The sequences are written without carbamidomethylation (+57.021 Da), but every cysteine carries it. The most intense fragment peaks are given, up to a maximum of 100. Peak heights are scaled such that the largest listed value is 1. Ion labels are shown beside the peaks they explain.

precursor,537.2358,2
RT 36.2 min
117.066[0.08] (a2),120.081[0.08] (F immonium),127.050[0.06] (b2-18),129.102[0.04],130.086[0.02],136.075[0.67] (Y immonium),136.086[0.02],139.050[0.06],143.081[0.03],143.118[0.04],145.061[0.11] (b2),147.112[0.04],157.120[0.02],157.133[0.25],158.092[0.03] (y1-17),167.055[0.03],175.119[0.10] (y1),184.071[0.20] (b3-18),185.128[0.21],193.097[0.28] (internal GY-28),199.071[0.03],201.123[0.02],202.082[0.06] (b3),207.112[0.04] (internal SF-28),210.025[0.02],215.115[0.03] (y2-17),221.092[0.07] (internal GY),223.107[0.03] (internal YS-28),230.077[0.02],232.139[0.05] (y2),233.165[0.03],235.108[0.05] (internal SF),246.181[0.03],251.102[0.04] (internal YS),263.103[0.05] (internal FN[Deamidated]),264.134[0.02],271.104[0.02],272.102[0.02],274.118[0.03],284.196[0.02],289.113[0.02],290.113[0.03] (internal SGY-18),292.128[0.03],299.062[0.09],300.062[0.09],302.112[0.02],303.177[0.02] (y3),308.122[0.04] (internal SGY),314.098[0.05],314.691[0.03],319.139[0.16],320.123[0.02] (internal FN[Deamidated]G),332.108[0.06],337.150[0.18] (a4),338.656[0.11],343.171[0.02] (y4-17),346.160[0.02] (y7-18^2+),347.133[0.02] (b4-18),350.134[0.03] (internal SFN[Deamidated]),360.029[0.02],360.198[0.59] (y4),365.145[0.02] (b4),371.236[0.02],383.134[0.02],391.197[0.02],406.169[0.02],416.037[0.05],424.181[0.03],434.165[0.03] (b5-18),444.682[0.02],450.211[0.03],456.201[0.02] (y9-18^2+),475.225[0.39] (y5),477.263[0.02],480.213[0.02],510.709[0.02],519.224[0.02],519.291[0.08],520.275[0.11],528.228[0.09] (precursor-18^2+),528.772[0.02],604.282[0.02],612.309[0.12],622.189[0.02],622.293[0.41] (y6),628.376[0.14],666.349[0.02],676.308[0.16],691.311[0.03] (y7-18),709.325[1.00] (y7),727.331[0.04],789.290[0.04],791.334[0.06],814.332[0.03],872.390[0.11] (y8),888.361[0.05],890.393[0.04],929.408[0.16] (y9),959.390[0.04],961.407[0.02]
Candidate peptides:
- GSGYSFN[Deamidated]GAGR [0.99]
Mods: deamidation on N7; Molecular formula: C45H64N14O17; Monoisotopic mass: 1072.4574 Da; Error: -0.3 ppm; Share of listed intensity explained: 64%; Bonds covered: 9 of 10; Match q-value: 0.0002; Protein match: Uncharacterized protein (AXG93_2193s1040, A0A176VRI4); Residues the ladder does not order: G1-S2

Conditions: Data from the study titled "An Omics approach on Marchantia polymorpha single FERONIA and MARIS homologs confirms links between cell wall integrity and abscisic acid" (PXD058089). organism=Marchantia polymorpha. Sample details: run type: fraction series; material: thallus with rhizoids; pooled conditions: Tak-1, Tak-2, Mpfer-1, Mpmri-1; extract: strong cation exchange fractionation; fraction: SCX fraction 5. Cleavage enzyme: trypsin. The instrument was Q Exactive Plus, and the fragmentation method was HCD.